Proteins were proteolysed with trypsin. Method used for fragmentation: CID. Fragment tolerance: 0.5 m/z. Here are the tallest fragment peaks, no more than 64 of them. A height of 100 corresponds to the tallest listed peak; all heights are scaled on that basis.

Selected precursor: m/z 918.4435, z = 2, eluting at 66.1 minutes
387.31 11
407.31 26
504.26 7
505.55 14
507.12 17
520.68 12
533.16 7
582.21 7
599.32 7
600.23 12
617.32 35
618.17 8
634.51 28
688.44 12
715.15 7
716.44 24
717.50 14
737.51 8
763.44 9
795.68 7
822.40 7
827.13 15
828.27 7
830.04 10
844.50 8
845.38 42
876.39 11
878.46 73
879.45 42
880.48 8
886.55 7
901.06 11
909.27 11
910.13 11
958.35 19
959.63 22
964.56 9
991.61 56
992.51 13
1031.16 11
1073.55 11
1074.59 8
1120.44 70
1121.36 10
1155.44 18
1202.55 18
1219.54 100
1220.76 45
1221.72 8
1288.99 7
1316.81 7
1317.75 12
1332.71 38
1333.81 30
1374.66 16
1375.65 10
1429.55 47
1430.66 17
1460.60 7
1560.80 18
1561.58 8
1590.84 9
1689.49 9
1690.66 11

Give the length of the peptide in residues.
15 residues in total.

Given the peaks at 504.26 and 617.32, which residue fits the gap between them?
The residue mass of leucine or isoleucine (L/I) is 113.08, which matches the gap of 113.06.

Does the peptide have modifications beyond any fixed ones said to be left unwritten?
Yes. To report: oxidation on M1.

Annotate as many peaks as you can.
407.31: y3, 634.51: y5, 763.44: y6, 878.46: y7, 991.61: y8, 1120.44: y9, 1219.54: y10, 1332.71: y11, 1460.60: y12, 795.68: y13^2, 504.26: b4, 617.32: b5, 716.44: b6, 845.38: b7, 958.35: b8, 1073.55: b9, 1202.55: b10, 1316.81: b11, 1429.55: b12, 1560.80: b13, 599.32: b5-18, 600.23: b5-17, 688.44: a6, 909.27: p-18^2, 618.17: b5 13C, 717.50: b6 13C, 879.45: y7 13C, 992.51: y8 13C, 1074.59: b9 13C, 1121.36: y9 13C, 1333.81: y11 13C, 1430.66: b12 13C

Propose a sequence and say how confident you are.
1. M[+15.9949]VEQIVELDENLMEK: 99%

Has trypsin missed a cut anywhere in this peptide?
No missed cleavages.

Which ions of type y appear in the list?
y3, y5, y6, y7, y8, y9, y10, y11, y12 and y13.